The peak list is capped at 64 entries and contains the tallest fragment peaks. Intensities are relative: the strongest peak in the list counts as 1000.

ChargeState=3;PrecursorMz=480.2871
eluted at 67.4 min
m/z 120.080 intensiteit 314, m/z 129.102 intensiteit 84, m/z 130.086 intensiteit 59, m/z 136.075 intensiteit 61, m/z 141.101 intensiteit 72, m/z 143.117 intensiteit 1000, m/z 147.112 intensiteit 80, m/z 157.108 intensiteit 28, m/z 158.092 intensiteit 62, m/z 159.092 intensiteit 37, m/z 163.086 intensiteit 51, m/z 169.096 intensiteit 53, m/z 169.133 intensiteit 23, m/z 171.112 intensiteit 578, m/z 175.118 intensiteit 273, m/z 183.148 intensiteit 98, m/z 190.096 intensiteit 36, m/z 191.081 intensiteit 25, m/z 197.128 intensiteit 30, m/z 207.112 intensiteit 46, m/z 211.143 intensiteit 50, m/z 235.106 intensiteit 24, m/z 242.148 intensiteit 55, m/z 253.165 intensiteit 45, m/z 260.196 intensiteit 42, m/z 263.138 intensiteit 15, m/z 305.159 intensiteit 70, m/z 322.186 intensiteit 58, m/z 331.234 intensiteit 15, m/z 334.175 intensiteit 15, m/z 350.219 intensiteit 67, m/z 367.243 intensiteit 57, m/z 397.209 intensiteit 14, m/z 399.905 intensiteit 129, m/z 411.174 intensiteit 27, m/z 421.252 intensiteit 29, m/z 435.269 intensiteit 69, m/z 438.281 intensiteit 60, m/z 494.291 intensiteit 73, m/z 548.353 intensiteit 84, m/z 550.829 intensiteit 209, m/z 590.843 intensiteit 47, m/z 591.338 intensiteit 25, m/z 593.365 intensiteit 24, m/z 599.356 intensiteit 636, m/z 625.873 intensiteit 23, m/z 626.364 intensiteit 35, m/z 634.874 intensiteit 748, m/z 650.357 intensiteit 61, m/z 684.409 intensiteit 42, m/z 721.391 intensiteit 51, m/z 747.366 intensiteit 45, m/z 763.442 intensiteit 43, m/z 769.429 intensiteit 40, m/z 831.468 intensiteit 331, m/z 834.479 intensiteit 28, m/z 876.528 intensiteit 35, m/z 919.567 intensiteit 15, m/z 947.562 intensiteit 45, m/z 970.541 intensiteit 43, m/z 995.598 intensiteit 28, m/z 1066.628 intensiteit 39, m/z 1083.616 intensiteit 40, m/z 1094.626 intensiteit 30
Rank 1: AVAPLRPGELLFR [99%]
Molecular formula: C67H111N19O16
Calculated mass: 1437.8456 Da
Error: -4.3 ppm
Share of listed intensity explained: 81%
Bond coverage: 10 of 12
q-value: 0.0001
Species: Mus musculus
Neutral mass: 1437.839 Da
Assigned peaks: 120.08 [immonium F], 141.10 [AP-28 internal], 143.12 [a2], 157.11 [y1-18], 158.09 [y1-17], 169.10 [AP internal], 171.11 [b2], 175.12 [y1], 183.15 [PL-28 internal], 211.14 [PL internal], 242.15 [b3], 305.16 [y2-17], 322.19 [y2], 367.24 [PLR internal], 397.21 [PGEL internal], 399.91 [y10(3+)], 435.27 [y3], 438.28 [APLR internal], 494.29 [y8(2+)], 548.35 [y4], 550.83 [y9(2+)], 590.84 [y10-17(2+)], 599.36 [y10(2+)], 625.87 [y11-18(2+)], 626.36 [y11-17(2+)], 634.87 [y11(2+)], 650.36 [PLRPGE internal], 684.41 [y12(2+)], 831.47 [y7], 970.54 [y8-17], 1083.62 [y9-17]

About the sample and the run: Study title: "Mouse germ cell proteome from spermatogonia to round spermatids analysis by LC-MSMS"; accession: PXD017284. Sample organism: Mus musculus. Sample conditions: material: male germ cells; fraction: fraction 5. enzyme=trypsin. The spectra come from Q Exactive HF, and fragmentation was by HCD.